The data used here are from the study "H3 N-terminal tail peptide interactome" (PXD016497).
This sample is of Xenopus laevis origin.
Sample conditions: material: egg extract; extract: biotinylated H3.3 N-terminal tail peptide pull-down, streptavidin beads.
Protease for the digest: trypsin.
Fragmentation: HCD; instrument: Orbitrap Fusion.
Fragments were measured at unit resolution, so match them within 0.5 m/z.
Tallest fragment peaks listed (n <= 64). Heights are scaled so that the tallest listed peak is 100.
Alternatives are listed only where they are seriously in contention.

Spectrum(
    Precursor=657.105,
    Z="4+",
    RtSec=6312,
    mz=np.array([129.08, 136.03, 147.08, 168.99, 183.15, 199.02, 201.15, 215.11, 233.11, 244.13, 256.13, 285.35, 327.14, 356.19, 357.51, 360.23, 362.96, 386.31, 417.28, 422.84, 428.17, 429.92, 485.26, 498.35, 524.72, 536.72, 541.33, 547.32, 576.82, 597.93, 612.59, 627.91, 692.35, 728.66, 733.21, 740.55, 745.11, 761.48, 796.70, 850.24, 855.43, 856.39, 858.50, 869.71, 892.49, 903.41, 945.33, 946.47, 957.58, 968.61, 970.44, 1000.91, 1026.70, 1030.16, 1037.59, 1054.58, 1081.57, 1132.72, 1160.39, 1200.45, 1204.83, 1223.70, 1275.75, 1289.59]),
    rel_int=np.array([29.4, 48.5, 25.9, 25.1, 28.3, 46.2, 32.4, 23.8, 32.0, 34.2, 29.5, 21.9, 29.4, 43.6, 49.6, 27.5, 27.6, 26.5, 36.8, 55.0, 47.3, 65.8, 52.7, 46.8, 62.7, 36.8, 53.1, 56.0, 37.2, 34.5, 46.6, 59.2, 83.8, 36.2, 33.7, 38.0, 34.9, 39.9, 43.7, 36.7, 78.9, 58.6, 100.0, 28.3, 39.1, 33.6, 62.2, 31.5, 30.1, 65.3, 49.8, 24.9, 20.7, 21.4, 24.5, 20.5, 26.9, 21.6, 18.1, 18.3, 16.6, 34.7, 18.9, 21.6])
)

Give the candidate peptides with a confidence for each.
MRYVAAYLLAALGGTESPTIADLTK [0.99]

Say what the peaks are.
m/z 147.08: y1
m/z 547.32: y5
m/z 761.48: y7
m/z 858.50: y8
m/z 429.92: y8²⁺
m/z 1289.59: y13
m/z 692.35: b6
m/z 855.43: b7
m/z 428.17: b7²⁺
m/z 968.61: b8
m/z 1081.57: b9
m/z 541.33: b9²⁺
m/z 576.82: b10²⁺
m/z 1223.70: b11
m/z 612.59: b11²⁺
m/z 129.08: y1-H2O
m/z 136.03: Imm-Y